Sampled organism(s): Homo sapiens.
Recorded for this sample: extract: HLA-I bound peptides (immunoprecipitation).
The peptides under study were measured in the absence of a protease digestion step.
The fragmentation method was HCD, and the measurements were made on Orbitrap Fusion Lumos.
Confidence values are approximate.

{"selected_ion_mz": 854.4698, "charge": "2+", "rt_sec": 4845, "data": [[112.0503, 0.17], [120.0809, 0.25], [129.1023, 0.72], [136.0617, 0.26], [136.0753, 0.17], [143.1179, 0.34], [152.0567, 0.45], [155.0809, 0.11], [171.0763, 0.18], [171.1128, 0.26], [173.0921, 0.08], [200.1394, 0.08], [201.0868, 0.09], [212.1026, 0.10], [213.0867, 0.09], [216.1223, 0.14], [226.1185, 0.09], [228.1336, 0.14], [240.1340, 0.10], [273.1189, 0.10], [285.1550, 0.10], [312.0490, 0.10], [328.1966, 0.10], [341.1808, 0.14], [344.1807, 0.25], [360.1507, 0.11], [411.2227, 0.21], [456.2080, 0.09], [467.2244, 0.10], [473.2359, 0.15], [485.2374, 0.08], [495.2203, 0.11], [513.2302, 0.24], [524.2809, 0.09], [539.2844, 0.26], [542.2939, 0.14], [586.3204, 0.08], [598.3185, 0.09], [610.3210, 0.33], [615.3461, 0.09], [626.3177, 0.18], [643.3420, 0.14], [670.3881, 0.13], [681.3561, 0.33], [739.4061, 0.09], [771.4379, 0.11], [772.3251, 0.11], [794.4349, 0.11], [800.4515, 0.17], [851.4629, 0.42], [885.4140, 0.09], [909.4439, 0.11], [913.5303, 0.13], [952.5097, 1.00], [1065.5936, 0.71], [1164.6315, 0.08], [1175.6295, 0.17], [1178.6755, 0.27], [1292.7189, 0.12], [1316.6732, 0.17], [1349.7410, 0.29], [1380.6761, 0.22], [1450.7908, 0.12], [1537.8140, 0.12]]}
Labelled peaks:
- y3 +KTY, 411.2227
- y5 +GA, 539.2844
- y6 +A, 610.3210
- y7 +A, 681.3561
- y8 +L, 794.4349
- y9 +G, 851.4629
- y10 +T, 952.5097
- y11 +I, 1065.5936
- y12 +L, 1178.6755
- y13 +N, 1292.7189
- y14 +G, 1349.7410
- y15 +T, 1450.7908
- y16 +S, 1537.8140
- b2 +GI, 171.1128
- b7, 643.3420
- b3-H2O, 240.1340
- b4-H2O, 341.1808
- b6-NH3, 513.2302
- b7-NH3, 626.3177
- a2, 143.1179
- a7, 615.3461
- int AK, 200.1394
- int NL, 228.1336
- int TGN, 273.1189
- int GNL, 285.1550
- int AGAK, 328.1966
- int STGN, 360.1507
- immonium Y, 136.0753
Call: GISTGNLITGLAAGAKTY (firm)
Modifications: none
Monoisotopic mass: 1706.9203 Da
Precursor error: +2.8 ppm
Cleavages seen: 13 of 17
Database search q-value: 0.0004
Source protein: Carbamoyl-phosphate synthase [ammonia], mitochondrial (CPS1, P31327)
Position in protein: 292-309
Stretches of unproven order: G1-I2, G14-A15, K16-Y18